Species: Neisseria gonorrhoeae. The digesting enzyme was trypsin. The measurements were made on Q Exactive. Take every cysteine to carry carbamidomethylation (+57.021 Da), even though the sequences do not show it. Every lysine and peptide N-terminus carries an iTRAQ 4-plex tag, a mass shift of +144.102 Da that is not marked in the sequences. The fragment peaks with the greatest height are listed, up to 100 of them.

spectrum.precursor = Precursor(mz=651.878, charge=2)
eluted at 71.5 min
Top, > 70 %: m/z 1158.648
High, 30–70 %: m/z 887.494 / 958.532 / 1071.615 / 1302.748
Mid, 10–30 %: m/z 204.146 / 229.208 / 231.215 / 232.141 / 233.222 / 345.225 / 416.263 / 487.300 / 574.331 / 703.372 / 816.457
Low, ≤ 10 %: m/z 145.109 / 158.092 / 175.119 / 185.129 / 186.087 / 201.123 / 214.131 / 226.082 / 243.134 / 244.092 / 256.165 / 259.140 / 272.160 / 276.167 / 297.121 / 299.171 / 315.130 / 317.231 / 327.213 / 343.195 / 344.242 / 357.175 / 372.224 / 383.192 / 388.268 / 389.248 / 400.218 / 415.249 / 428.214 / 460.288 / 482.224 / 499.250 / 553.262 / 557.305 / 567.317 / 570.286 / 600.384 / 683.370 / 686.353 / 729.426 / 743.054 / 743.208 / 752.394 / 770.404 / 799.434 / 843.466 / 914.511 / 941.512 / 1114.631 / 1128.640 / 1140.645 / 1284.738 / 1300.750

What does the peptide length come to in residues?
Its length is 11 residues.

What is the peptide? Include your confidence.
SIAALENAITR
Reliability: 0.99

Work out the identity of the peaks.
ion	m/z
intact tag	145.109
y1-NH3+	158.092
y1+	175.119
IA internal	185.129
NA internal	186.087
a1+	204.146
EN-H2O internal	226.082
b1+	232.141
LE internal	243.134
EN internal	244.092
IAA internal	256.165
y2-NH3+	259.140
y2+	276.167
ENA-H2O internal	297.121
NAI internal	299.171
ENA internal	315.130
a2+	317.231
b2-H2O+	327.213
b2+	345.225
LEN internal	357.175
y3-NH3+	372.224
a3+	388.268
y3+	389.248
y7-NH3++	400.218
b3+	416.263
ALEN internal	428.214
y4+	460.288
b4+	487.300
y5-NH3+	557.305
y5+	574.331
b5+	600.384
y6-NH3+	686.353
y6+	703.372
b6+	729.426
y7-NH3+	799.434
y7+	816.457
b7+	843.466
y8+	887.494
b8+	914.511
y9-NH3+	941.512
y9+	958.532
y10+	1071.615
b10+	1128.640
precursor+	1302.748

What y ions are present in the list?
y1, y2, y3, y4, y5, y6, y7, y8, y9 and y10.

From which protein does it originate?
Lon protease (lon, A0A6G7API9), residues 39 to 49; number of other genes with the same peptide: 1.

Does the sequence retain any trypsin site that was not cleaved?
No, none.